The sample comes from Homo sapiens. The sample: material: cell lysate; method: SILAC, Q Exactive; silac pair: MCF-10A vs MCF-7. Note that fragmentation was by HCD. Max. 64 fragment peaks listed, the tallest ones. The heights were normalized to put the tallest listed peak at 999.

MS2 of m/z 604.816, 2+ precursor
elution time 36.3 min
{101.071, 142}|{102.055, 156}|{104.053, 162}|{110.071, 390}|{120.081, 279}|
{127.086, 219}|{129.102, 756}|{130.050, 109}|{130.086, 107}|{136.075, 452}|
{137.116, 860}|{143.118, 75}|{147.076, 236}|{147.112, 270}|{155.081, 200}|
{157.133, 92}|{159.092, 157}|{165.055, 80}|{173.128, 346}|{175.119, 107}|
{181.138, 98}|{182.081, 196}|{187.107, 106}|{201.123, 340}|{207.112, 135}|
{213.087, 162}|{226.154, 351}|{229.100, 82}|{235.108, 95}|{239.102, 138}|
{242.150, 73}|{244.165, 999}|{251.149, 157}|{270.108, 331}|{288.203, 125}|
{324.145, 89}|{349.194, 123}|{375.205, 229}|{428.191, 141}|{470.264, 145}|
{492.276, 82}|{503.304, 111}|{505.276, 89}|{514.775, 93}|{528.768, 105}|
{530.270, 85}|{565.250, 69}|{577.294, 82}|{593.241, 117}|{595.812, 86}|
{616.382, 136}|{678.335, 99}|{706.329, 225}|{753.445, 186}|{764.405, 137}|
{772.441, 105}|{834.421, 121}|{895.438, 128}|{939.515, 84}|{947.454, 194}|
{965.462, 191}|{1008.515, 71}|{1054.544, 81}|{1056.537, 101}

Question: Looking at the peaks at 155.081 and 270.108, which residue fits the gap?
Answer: The distance between the peaks is 115.027, which fits the residue mass of aspartate (D), 115.027.

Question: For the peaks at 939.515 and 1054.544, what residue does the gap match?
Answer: With a residue mass of 115.027, aspartate (D) matches the gap of 115.029.

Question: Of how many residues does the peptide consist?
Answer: The peptide is 10 residues long.

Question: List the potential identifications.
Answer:
1. GPDWHLKMPK, 0.99

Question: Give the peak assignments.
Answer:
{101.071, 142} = ?|{102.055, 156} = ?|{104.053, 162} = Imm-M|{110.071, 390} = Imm-H|{120.081, 279} = ?|
{127.086, 219} = a2+|{129.102, 756} = y1-H2O+|{130.050, 109} = ?|{130.086, 107} = y1-NH3+|{136.075, 452} = ?|
{137.116, 860} = ?|{143.118, 75} = ?|{147.076, 236} = ?|{147.112, 270} = y1+|{155.081, 200} = b2+|
{157.133, 92} = ?|{159.092, 157} = Imm-W|{165.055, 80} = ?|{173.128, 346} = ?|{175.119, 107} = ?|
{181.138, 98} = ?|{182.081, 196} = ?|{187.107, 106} = ?|{201.123, 340} = ?|{207.112, 135} = ?|
{213.087, 162} = ?|{226.154, 351} = y2-H2O+|{229.100, 82} = ?|{235.108, 95} = ?|{239.102, 138} = ?|
{242.150, 73} = ?|{244.165, 999} = y2+|{251.149, 157} = ?|{270.108, 331} = b3+|{288.203, 125} = ?|
{324.145, 89} = ?|{349.194, 123} = ?|{375.205, 229} = y3+|{428.191, 141} = ?|{470.264, 145} = y7++|
{492.276, 82} = ?|{503.304, 111} = y4+|{505.276, 89} = ?|{514.775, 93} = ?|{528.768, 105} = ?|
{530.270, 85} = ?|{565.250, 69} = a5+|{577.294, 82} = ?|{593.241, 117} = b5+|{595.812, 86} = precursor-H2O++|
{616.382, 136} = y5+|{678.335, 99} = a6+|{706.329, 225} = b6+|{753.445, 186} = y6+|{764.405, 137} = ?|
{772.441, 105} = ?|{834.421, 121} = b7+|{895.438, 128} = ?|{939.515, 84} = y7+|{947.454, 194} = b8-H2O+|
{965.462, 191} = b8+|{1008.515, 71} = ?|{1054.544, 81} = y8+|{1056.537, 101} = ?

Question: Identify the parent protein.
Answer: Neuroblast differentiation-associated protein AHNAK (AHNAK, Q09666), residues 742 to 751.

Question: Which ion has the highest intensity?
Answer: The peak at m/z 244.165 is assigned to y2+, which represents the last 2 residues (PK), charge 1+.

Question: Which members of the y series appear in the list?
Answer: y1, y2, y3, y4, y5, y6, y7 and y8.